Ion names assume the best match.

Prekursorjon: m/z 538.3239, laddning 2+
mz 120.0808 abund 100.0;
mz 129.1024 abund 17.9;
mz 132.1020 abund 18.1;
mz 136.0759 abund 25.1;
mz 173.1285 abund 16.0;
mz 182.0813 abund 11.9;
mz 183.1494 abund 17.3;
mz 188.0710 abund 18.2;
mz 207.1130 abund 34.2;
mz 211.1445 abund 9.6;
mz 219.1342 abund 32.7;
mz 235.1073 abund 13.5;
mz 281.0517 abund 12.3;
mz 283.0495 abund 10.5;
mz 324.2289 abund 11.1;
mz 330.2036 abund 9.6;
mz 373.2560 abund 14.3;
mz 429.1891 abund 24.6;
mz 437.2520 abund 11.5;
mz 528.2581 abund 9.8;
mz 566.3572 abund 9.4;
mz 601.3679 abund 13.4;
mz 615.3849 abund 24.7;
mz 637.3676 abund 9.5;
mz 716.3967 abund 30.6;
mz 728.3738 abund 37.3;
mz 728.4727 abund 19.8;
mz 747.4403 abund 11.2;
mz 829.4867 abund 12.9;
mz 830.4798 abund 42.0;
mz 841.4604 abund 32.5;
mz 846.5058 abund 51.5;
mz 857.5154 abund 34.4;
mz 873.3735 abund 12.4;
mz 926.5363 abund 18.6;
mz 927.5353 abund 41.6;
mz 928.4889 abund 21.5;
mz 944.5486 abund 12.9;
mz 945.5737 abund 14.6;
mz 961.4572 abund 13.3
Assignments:
ion	m/z
y1	132.1020
imm. Y	136.0759
y2	219.1342
int PLL	324.2289
int PLLLE	566.3572
b5	615.3849
b6	728.4727
b7	857.5154
b8-H2O	926.5363
b8	944.5486
Candidates, best first:
* KYPLLLESI [99%]
PTMs: none
Elemental formula: C52H86N10O14
Monoisotopic mass: 1074.6325 Da
Error: +0.7 ppm
Backbone bonds with an ion: 4 of 8
Protein: Rho guanine nucleotide exchange factor 11 (ARHGEF11, O15085)
Observed mass: 1074.633 Da

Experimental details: The biological source of the sample is Homo sapiens. Experimental condition: material: primary tumor tissue (colon); clinical group: colorectal adenocarcinoma; extract: HLA class I peptides (W6/32 immunoprecipitation). Protease digestion: not performed. Instrument for these spectra: Orbitrap Ascend.